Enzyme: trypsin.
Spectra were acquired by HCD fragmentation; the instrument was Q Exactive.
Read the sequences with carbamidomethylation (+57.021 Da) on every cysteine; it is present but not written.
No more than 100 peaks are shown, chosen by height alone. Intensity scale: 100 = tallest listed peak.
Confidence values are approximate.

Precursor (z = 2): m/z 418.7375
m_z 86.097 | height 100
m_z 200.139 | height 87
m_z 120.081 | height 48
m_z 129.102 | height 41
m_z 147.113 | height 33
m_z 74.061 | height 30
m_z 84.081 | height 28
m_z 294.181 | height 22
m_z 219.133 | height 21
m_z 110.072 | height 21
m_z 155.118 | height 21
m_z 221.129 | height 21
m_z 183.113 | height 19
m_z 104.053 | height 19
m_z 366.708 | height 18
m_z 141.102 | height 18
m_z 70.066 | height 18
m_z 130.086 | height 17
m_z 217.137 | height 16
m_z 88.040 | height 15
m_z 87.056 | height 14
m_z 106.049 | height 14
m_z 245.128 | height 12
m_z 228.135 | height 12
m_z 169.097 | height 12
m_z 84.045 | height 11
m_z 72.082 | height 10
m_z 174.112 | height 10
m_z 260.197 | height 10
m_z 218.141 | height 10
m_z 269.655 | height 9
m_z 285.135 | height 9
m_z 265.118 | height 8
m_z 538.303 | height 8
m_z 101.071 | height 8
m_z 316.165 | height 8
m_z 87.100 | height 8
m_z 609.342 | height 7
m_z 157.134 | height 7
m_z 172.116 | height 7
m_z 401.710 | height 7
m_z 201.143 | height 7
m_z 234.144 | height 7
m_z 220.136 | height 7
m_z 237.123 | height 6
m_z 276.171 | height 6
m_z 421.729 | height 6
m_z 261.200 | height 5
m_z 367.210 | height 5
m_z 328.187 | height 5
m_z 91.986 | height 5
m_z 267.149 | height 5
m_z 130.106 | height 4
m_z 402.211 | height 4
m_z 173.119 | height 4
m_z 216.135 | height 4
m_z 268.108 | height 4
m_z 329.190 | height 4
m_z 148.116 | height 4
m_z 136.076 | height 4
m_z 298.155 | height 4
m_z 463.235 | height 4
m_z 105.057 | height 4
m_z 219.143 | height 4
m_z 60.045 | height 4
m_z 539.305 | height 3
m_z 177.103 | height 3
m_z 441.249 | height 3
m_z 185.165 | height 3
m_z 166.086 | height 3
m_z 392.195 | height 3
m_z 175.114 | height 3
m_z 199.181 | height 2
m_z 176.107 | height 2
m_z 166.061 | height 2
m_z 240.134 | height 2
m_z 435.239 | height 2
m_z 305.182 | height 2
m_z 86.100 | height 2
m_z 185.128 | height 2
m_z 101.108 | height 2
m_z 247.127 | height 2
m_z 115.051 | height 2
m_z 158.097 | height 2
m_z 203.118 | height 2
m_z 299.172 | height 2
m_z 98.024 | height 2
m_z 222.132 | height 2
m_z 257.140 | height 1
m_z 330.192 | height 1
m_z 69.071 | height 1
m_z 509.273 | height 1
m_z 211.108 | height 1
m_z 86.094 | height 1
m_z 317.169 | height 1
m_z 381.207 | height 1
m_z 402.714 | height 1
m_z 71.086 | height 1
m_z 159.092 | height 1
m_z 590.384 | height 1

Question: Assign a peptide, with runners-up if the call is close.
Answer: NIAPFFK
Posterior probability: 0.98
Competing matches: -

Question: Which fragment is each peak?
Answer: 70.07 is imm. P, 84.08 is imm. K-NH3, 86.10 is imm. L/I, 87.06 is a1, 87.10 is imm. L/I M+1, 101.11 is imm. K, 120.08 is imm. F, 129.10 is y1-H2O, 130.09 is y1-NH3, 130.11 is y1-H2O M+1, 141.10 is int. AP-CO, 147.11 is y1, 148.12 is y1 M+1, 157.13 is int. IA-CO, 169.10 is int. AP, 185.13 is int. IA, 200.14 is a2, 201.14 is a2 M+1, 211.11 is b2-NH3, 228.14 is b2, 245.13 is int. PF, 269.66 is y4++, 276.17 is y2-H2O, 294.18 is y2, 299.17 is b3, 316.17 is int. APF, 317.17 is int. APF M+1, 392.20 is int. PFF, 441.25 is y3, 463.24 is int. APFF, 538.30 is y4, 539.31 is y4 M+1, 609.34 is y5

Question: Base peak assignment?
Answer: m/z 86.097 is identified as imm. L/I, representing the immonium ion of leucine or isoleucine.